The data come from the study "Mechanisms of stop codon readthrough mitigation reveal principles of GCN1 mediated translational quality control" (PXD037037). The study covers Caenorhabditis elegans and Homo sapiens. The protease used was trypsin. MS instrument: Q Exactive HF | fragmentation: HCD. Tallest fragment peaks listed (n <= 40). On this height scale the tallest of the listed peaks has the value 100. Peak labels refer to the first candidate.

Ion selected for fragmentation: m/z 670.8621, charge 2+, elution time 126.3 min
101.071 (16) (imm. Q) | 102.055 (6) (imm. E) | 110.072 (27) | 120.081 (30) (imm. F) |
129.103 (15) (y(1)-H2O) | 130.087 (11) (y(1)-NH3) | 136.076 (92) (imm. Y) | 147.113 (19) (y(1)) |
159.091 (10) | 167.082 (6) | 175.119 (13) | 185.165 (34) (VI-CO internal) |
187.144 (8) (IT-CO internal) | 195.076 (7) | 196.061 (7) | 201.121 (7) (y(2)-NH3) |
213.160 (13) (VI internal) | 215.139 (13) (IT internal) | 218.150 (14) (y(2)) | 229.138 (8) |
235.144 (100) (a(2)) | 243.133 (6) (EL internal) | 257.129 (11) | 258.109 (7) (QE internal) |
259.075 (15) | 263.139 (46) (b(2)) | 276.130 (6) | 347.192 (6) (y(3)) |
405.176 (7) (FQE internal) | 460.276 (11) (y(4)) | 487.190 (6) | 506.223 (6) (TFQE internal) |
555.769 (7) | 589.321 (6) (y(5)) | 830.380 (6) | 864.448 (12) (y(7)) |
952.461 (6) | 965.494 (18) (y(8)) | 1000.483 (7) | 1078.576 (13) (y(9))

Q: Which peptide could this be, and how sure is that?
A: YVITFQELEAK, probability 99%